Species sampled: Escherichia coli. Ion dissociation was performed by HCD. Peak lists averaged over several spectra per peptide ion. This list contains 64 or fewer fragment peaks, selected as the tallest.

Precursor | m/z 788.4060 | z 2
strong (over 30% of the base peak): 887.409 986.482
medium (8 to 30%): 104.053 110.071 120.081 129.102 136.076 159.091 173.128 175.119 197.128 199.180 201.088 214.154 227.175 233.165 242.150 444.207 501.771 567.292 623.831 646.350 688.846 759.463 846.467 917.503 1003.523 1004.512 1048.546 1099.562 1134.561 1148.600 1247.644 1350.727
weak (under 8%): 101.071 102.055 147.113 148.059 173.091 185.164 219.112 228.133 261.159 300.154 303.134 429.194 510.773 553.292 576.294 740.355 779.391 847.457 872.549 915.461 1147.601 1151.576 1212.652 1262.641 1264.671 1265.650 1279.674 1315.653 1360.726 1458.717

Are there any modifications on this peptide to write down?
None.

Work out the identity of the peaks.
y1 +R at 175.12, y6 at 646.35, y8 +SL at 846.47, y9 +A at 917.50, y10 +M at 1048.55, y11 +V at 1147.60, y12 +D at 1262.64, b2 +AE at 201.09, b4 +LD at 429.19, a2 at 173.09, parent-H2O++ at 779.39, imm(E) at 102.06, imm(M) at 104.05, y8 13C at 847.46

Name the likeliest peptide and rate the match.
AELDVMASLGVDISR
Assignment confidence: very high